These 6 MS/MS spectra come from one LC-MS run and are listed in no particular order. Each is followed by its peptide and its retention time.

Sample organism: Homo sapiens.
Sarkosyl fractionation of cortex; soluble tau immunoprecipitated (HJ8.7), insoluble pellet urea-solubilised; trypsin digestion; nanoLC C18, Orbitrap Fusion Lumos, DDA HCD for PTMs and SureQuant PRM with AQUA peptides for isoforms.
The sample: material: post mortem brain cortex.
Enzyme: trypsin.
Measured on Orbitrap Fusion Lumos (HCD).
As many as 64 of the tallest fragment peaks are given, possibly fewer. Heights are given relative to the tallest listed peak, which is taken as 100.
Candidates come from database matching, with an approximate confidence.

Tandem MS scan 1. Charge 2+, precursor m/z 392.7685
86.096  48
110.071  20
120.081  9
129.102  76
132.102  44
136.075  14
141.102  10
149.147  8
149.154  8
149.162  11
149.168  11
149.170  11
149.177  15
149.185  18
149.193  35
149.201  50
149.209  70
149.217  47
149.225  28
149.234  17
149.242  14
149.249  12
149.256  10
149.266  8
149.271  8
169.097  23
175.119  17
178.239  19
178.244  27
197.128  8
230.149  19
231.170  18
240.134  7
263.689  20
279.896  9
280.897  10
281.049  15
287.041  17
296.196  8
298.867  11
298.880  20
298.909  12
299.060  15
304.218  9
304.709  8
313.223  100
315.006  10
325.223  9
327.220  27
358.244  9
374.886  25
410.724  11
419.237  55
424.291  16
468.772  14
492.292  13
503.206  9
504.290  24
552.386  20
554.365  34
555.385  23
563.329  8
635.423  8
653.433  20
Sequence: TKKPVVI - probable
Fragment ions:
86.096  48 = imm(L/I)
110.071  20 = none
120.081  9 = none
129.102  76 = none
132.102  44 = y1
136.075  14 = none
141.102  10 = none
149.147  8 = none
149.154  8 = none
149.162  11 = none
149.168  11 = none
149.170  11 = none
149.177  15 = none
149.185  18 = none
149.193  35 = none
149.201  50 = none
149.209  70 = none
149.217  47 = none
149.225  28 = none
149.234  17 = none
149.242  14 = none
149.249  12 = none
149.256  10 = none
149.266  8 = none
149.271  8 = none
169.097  23 = none
175.119  17 = none
178.239  19 = none
178.244  27 = none
197.128  8 = none
230.149  19 = b2
231.170  18 = y2
240.134  7 = none
263.689  20 = none
279.896  9 = none
280.897  10 = none
281.049  15 = none
287.041  17 = none
296.196  8 = none
298.867  11 = none
298.880  20 = none
298.909  12 = none
299.060  15 = none
304.218  9 = none
304.709  8 = none
313.223  100 = none
315.006  10 = none
325.223  9 = none
327.220  27 = b6(2+)
358.244  9 = b3
374.886  25 = none
410.724  11 = none
419.237  55 = none
424.291  16 = none
468.772  14 = none
492.292  13 = none
503.206  9 = none
504.290  24 = none
552.386  20 = none
554.365  34 = b5
555.385  23 = y5
563.329  8 = none
635.423  8 = b6-H2O
653.433  20 = b6
Eluted at 16.5 min

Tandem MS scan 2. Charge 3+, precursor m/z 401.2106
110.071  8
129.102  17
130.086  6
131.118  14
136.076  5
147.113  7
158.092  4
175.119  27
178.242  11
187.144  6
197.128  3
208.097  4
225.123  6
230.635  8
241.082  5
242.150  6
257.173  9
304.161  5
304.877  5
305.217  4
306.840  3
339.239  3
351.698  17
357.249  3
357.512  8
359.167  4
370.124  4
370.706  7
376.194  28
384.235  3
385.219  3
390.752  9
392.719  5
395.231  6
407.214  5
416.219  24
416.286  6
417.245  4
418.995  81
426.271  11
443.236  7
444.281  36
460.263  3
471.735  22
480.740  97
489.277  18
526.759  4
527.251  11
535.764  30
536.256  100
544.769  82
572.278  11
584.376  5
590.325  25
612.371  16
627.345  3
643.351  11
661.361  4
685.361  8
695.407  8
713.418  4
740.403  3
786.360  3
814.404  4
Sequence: LQEELERER - probable
Fragment ions:
110.071  8 = none
129.102  17 = none
130.086  6 = none
131.118  14 = none
136.076  5 = none
147.113  7 = none
158.092  4 = y1-NH3
175.119  27 = y1
178.242  11 = none
187.144  6 = none
197.128  3 = none
208.097  4 = none
225.123  6 = b2-NH3
230.635  8 = y3(2+)
241.082  5 = none
242.150  6 = b2
257.173  9 = none
304.161  5 = y2
304.877  5 = none
305.217  4 = none
306.840  3 = none
339.239  3 = none
351.698  17 = y5(2+)
357.249  3 = none
357.512  8 = none
359.167  4 = none
370.124  4 = none
370.706  7 = none
376.194  28 = none
384.235  3 = none
385.219  3 = none
390.752  9 = none
392.719  5 = none
395.231  6 = none
407.214  5 = y6-H2O(2+)
416.219  24 = y6(2+)
416.286  6 = none
417.245  4 = none
418.995  81 = none
426.271  11 = none
443.236  7 = y3-NH3
444.281  36 = none
460.263  3 = y3
471.735  22 = y7-H2O(2+)
480.740  97 = y7(2+)
489.277  18 = none
526.759  4 = none
527.251  11 = none
535.764  30 = y8-H2O(2+)
536.256  100 = y8-NH3(2+)
544.769  82 = y8(2+)
572.278  11 = y4-NH3
584.376  5 = none
590.325  25 = none
612.371  16 = none
627.345  3 = none
643.351  11 = none
661.361  4 = none
685.361  8 = y5-NH3
695.407  8 = none
713.418  4 = none
740.403  3 = none
786.360  3 = none
814.404  4 = y6-NH3
Eluted at 17.9 min

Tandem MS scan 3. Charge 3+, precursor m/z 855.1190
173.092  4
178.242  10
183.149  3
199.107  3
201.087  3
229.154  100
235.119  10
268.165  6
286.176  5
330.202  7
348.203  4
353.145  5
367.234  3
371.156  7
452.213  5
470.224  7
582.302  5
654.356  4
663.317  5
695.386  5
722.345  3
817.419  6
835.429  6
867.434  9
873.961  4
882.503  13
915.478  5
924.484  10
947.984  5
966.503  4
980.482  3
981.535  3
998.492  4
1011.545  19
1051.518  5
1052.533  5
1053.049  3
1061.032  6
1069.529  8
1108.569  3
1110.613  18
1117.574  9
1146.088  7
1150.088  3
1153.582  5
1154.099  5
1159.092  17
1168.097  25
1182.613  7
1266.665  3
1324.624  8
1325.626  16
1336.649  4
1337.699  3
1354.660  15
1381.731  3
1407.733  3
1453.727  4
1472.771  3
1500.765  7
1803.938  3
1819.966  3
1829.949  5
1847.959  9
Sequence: EATSVPHIYAIGDVVEGRPELTPI - confident
Fragment ions:
173.092  4 = a2
178.242  10 = none
183.149  3 = none
199.107  3 = int TP
201.087  3 = b2
229.154  100 = y2
235.119  10 = int PH
268.165  6 = none
286.176  5 = none
330.202  7 = y3
348.203  4 = int PHI
353.145  5 = none
367.234  3 = none
371.156  7 = b4-H2O
452.213  5 = none
470.224  7 = b5-H2O
582.302  5 = int PHIYA
654.356  4 = none
663.317  5 = none
695.386  5 = int PHIYAI
722.345  3 = b7
817.419  6 = b8-H2O
835.429  6 = b8
867.434  9 = none
873.961  4 = none
882.503  13 = y8
915.478  5 = none
924.484  10 = none
947.984  5 = b18(2+)
966.503  4 = none
980.482  3 = b9-H2O
981.535  3 = none
998.492  4 = b9
1011.545  19 = y9
1051.518  5 = b10-H2O
1052.533  5 = none
1053.049  3 = none
1061.032  6 = b20(2+)
1069.529  8 = b10
1108.569  3 = b21-H2O(2+)
1110.613  18 = y10
1117.574  9 = b21(2+)
1146.088  7 = none
1150.088  3 = none
1153.582  5 = none
1154.099  5 = none
1159.092  17 = b22-H2O(2+)
1168.097  25 = b22(2+)
1182.613  7 = b11
1266.665  3 = none
1324.624  8 = none
1325.626  16 = none
1336.649  4 = b13-H2O
1337.699  3 = none
1354.660  15 = b13
1381.731  3 = y13
1407.733  3 = none
1453.727  4 = b14
1472.771  3 = none
1500.765  7 = none
1803.938  3 = none
1819.966  3 = none
1829.949  5 = none
1847.959  9 = none
Eluted at 47.4 min

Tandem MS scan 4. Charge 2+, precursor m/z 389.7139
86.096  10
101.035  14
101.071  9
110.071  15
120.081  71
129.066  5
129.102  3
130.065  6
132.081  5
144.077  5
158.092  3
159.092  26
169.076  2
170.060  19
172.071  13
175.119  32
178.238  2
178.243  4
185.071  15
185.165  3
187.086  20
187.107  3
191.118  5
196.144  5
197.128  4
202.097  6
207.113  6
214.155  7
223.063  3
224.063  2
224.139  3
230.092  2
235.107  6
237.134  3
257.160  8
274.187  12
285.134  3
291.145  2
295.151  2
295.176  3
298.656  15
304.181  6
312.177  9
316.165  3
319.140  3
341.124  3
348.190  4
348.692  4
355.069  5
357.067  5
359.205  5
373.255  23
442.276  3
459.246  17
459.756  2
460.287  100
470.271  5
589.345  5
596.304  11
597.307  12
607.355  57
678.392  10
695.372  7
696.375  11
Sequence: [Carbamyl]-GAFSVVR - probable
Fragment ions:
86.096  10 = none
101.035  14 = b1
101.071  9 = none
110.071  15 = none
120.081  71 = imm(F)
129.066  5 = none
129.102  3 = none
130.065  6 = none
132.081  5 = none
144.077  5 = a2
158.092  3 = y1-NH3
159.092  26 = none
169.076  2 = none
170.060  19 = none
172.071  13 = b2
175.119  32 = y1
178.238  2 = none
178.243  4 = none
185.071  15 = none
185.165  3 = none
187.086  20 = none
187.107  3 = int SV
191.118  5 = none
196.144  5 = none
197.128  4 = none
202.097  6 = none
207.113  6 = int FS-CO
214.155  7 = none
223.063  3 = none
224.063  2 = none
224.139  3 = none
230.092  2 = none
235.107  6 = int FS
237.134  3 = none
257.160  8 = y2-NH3
274.187  12 = y2
285.134  3 = none
291.145  2 = a3
295.151  2 = none
295.176  3 = y5-H2O(2+)
298.656  15 = none
304.181  6 = y5(2+)
312.177  9 = none
316.165  3 = none
319.140  3 = b3
341.124  3 = none
348.190  4 = none
348.692  4 = none
355.069  5 = none
357.067  5 = none
359.205  5 = none
373.255  23 = y3
442.276  3 = y4-H2O
459.246  17 = none
459.756  2 = none
460.287  100 = y4
470.271  5 = none
589.345  5 = y5-H2O
596.304  11 = none
597.307  12 = none
607.355  57 = y5
678.392  10 = y6
695.372  7 = none
696.375  11 = none
Eluted at 35.1 min

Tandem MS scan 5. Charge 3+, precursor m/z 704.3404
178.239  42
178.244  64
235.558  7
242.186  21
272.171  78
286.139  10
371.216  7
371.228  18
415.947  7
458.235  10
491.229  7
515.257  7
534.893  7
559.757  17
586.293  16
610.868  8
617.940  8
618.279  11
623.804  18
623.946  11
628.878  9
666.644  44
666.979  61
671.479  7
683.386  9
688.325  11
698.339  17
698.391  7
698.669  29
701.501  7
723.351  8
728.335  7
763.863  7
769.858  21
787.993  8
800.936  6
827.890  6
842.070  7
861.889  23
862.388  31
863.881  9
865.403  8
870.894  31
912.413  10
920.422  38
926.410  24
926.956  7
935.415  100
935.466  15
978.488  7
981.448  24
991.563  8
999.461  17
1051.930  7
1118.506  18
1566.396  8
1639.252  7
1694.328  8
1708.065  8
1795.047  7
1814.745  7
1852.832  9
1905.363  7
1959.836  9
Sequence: IKEW[Oxidation]YEKHGNSHQGEPR - probable
Fragment ions:
178.239  42 = none
178.244  64 = none
235.558  7 = none
242.186  21 = b2
272.171  78 = y2
286.139  10 = none
371.216  7 = none
371.228  18 = b3
415.947  7 = none
458.235  10 = y4
491.229  7 = y9(2+)
515.257  7 = none
534.893  7 = none
559.757  17 = y10(2+)
586.293  16 = y5
610.868  8 = none
617.940  8 = none
618.279  11 = none
623.804  18 = y11(2+)
623.946  11 = y15(3+)
628.878  9 = none
666.644  44 = y16(3+)
666.979  61 = y16(3+) isotope
671.479  7 = none
683.386  9 = none
688.325  11 = y12(2+)
698.339  17 = precursor-H2O(3+)
698.391  7 = none
698.669  29 = precursor-NH3(3+)
701.501  7 = none
723.351  8 = y6
728.335  7 = none
763.863  7 = none
769.858  21 = y13(2+)
787.993  8 = none
800.936  6 = none
827.890  6 = none
842.070  7 = none
861.889  23 = y14-H2O(2+)
862.388  31 = y14-NH3(2+)
863.881  9 = none
865.403  8 = b6
870.894  31 = y14(2+)
912.413  10 = none
920.422  38 = b15(2+)
926.410  24 = y15-H2O(2+)
926.956  7 = none
935.415  100 = y15(2+)
935.466  15 = none
978.488  7 = none
981.448  24 = y9
991.563  8 = none
999.461  17 = y16(2+)
1051.930  7 = none
1118.506  18 = y10
1566.396  8 = none
1639.252  7 = none
1694.328  8 = none
1708.065  8 = none
1795.047  7 = none
1814.745  7 = none
1852.832  9 = none
1905.363  7 = none
1959.836  9 = none
Eluted at 15.1 min

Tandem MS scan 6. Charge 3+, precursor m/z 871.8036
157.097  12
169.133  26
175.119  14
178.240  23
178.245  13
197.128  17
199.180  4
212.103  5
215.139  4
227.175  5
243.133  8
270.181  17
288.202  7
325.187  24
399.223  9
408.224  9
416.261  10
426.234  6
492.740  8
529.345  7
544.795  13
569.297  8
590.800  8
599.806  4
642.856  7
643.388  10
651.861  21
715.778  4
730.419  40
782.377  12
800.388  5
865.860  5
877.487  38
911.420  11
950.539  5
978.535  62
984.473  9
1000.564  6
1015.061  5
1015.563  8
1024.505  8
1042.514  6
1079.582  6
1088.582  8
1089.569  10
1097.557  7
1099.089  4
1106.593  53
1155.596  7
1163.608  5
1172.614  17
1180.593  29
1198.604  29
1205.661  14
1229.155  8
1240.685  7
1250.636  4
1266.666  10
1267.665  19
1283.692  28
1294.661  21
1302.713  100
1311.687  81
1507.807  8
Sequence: [Carbamyl]-LLEGEENRITIPVQTFSNLQIR - probable
Fragment ions:
157.097  12 = b1
169.133  26 = int PV-CO
175.119  14 = y1
178.240  23 = none
178.245  13 = none
197.128  17 = int PV
199.180  4 = none
212.103  5 = none
215.139  4 = int IT
227.175  5 = none
243.133  8 = int LE
270.181  17 = b2
288.202  7 = y2
325.187  24 = int PVQ
399.223  9 = b3
408.224  9 = none
416.261  10 = y3
426.234  6 = int PVQT
492.740  8 = b8(2+)
529.345  7 = y4
544.795  13 = y9-H2O(2+)
569.297  8 = none
590.800  8 = b10-H2O(2+)
599.806  4 = b10(2+)
642.856  7 = y11-H2O(2+)
643.388  10 = y5
651.861  21 = y11(2+)
715.778  4 = none
730.419  40 = y6
782.377  12 = none
800.388  5 = none
865.860  5 = none
877.487  38 = y7
911.420  11 = none
950.539  5 = y16(2+)
978.535  62 = y8
984.473  9 = b8
1000.564  6 = none
1015.061  5 = y17(2+)
1015.563  8 = y17(2+) isotope
1024.505  8 = none
1042.514  6 = none
1079.582  6 = y18(2+)
1088.582  8 = y9-H2O
1089.569  10 = y9-NH3
1097.557  7 = b9
1099.089  4 = y19-H2O(2+)
1106.593  53 = y9
1155.596  7 = none
1163.608  5 = b20(2+)
1172.614  17 = y20(2+)
1180.593  29 = b10-H2O
1198.604  29 = b10
1205.661  14 = y10
1229.155  8 = y21(2+)
1240.685  7 = none
1250.636  4 = none
1266.666  10 = none
1267.665  19 = none
1283.692  28 = a11
1294.661  21 = b11-NH3
1302.713  100 = y11
1311.687  81 = b11
1507.807  8 = b13
Eluted at 53.5 min